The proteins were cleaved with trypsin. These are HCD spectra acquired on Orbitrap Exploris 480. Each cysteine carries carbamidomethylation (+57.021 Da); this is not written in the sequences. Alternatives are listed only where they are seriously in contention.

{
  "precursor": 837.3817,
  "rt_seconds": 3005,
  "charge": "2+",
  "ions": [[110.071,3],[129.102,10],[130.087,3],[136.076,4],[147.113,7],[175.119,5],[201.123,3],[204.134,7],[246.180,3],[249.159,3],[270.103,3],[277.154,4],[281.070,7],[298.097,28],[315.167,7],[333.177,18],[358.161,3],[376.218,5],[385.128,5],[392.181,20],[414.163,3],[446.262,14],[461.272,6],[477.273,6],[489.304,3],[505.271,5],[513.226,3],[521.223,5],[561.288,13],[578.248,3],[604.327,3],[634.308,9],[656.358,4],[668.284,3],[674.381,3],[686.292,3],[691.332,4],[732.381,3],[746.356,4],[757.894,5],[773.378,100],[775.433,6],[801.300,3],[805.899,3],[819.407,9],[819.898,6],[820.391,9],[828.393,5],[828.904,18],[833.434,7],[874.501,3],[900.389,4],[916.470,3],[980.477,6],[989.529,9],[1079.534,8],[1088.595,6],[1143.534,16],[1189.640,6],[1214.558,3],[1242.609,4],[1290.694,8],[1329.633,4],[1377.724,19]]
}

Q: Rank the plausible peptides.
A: ADGTSVYM[+15.9949]TQDIGTAK, fairly high

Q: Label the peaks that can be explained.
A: y1-H2O at 129.102, y1-NH3 at 130.087, immonium Y at 136.076, y1 at 147.113, y2-NH3 at 201.123, y4 at 376.218, b5-H2O at 414.163, y5 at 489.304, b6-H2O at 513.226, y6 at 604.327, y7 at 732.381, precursor-H2O++ at 828.393, y8 at 833.434, y9-CH4SO at 916.470, y9 at 980.477, y10-CH4SO at 1079.534, y10 at 1143.534, y11 at 1242.609, y12 at 1329.633

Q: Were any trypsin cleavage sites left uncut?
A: No site was missed.